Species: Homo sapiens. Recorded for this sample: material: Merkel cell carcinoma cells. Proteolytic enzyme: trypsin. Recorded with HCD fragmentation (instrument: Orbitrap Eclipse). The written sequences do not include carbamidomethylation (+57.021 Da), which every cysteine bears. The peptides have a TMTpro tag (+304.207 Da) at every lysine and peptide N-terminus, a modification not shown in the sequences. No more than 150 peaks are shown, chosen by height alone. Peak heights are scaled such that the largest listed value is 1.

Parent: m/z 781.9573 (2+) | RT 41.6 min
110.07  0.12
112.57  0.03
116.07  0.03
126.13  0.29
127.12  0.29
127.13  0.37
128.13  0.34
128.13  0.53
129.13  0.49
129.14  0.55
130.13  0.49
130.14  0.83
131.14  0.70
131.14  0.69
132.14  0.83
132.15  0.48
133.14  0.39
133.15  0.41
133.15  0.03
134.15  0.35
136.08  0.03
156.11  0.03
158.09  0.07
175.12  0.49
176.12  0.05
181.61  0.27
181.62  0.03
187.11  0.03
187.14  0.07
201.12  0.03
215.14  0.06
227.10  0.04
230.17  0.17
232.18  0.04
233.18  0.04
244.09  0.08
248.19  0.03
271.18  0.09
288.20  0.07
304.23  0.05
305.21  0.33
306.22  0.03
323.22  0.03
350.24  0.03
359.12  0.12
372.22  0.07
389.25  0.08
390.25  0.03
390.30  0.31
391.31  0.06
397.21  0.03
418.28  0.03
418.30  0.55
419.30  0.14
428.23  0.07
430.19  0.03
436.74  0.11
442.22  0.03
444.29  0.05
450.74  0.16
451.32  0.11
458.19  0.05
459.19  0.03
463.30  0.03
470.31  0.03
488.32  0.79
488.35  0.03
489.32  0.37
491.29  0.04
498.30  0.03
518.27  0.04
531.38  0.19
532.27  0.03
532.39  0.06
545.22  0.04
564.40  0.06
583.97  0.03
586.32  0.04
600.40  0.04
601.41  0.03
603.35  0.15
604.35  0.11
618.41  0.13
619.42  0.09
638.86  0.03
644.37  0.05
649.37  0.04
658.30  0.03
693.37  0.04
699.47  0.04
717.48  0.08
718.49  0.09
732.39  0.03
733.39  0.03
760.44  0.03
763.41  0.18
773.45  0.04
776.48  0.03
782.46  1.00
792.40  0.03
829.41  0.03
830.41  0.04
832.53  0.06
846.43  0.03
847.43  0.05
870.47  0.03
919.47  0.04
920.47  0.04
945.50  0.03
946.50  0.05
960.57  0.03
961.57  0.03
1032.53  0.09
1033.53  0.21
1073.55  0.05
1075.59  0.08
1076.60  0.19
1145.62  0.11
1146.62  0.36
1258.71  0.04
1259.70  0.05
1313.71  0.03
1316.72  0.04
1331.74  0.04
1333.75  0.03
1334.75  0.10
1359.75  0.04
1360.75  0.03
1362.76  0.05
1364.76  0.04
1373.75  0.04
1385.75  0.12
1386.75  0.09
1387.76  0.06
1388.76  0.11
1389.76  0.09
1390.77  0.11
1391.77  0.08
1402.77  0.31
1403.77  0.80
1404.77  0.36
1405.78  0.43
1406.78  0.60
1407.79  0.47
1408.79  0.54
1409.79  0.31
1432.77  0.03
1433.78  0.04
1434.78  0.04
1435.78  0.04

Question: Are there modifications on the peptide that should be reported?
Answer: None.

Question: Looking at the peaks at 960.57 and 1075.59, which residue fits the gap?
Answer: That is a gap of 115.02, so it matches aspartate (D) (residue mass 115.03).

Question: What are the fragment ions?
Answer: reporter ion (132.14); reporter ion (130.14); y4 (488.32); reporter ion (131.14); reporter ion (131.14); reporter ion (129.14); b1 (418.30); reporter ion (128.13); reporter ion (129.13); y1 (175.12); reporter ion (130.13); reporter ion (132.15); reporter ion (133.15); reporter ion (133.14); y4 M+1 (489.32); reporter ion (127.13); reporter ion (134.15); reporter ion (128.13); whole tag (305.21); a1 (390.30); reporter ion (127.12); reporter ion (126.13); b2 (531.38); y5 (603.35); b1 M+1 (419.30); b3 (618.41); internal NED (359.12); y10 (1145.62); y5 M+1 (604.35); y2-NH3 (271.18); b3 M+1 (619.42); y9 (1032.53); y3 (389.25); b7 (1075.59); b4 (717.48); y3-NH3 (372.22); y1-NH3 (158.09); y2 (288.20); a1 M+1 (391.31); b2 M+1 (532.39); y1 M+1 (176.12); internal VNED (458.19); b3-H2O (600.40); y5-NH3 (586.32); b4-H2O (699.47); whole tag M+1 (306.22); y8 (945.50); y7 (846.43); b3-H2O M+1 (601.41); y7-NH3 (829.41); y4-H2O (470.31); internal SVNE (430.19); b6 M+1 (961.57); reporter ion (133.15); y3 M+1 (390.25); y6 (732.39); internal VNED M+1 (459.19); b6 (960.57)

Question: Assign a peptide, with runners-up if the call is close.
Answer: IISVNEDVTLR, high

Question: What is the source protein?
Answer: Phosphatidate cytidylyltransferase, mitochondrial (TAMM41, Q96BW9), residues 140 to 150.

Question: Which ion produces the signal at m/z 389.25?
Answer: The ion at m/z 389.25 is y3, corresponding to the last 3 residues (TLR), charge 1+.

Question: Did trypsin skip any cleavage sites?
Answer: Zero missed sites.